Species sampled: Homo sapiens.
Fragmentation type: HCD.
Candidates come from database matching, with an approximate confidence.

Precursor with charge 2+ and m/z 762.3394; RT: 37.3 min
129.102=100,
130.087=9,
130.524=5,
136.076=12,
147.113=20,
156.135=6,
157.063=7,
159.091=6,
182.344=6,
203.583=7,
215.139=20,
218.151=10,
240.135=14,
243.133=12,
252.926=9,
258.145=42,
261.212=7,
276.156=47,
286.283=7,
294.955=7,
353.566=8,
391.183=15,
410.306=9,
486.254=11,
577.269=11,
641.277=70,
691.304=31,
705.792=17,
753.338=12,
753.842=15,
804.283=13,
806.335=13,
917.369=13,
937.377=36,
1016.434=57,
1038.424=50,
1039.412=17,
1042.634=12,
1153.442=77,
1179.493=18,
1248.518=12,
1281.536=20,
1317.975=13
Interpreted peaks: 147.113 is y1 +K, 276.156 is y2 +E, 391.183 is y3 +D, 577.269 is y4 +W, 691.304 is y5 +N, 806.335 is y6 +D, 937.377 is y7 +M, 1038.424 is y8 +T, 1153.442 is y9 +D, 1281.536 is y10 +K, 641.277 is y10 2+, 705.792 is y11 2+ +E, 243.133 is b2 +LE, 486.254 is b4 +KD, 1248.518 is b10, 129.102 is y1-H2O, 130.087 is y1-NH3, 258.145 is y2-H2O, 215.139 is a2, 753.338 is precursor-H2O 2+, 159.091 is immonium W, 753.842 is precursor-H2O 2+ M+1
Candidates, best first:
#1 LEKDTMDNWDEK [99%]
Chemical formula: C64H98N16O25S
Share of listed intensity explained: 71%
Cleavages seen: 11 of 11
From protein: Zinc finger CCCH domain-containing protein 15 (ZC3H15, Q8WU90)
Residues: 145-156
Precursor neutral mass: 1522.664 Da
Order not fixed by the main ion series: none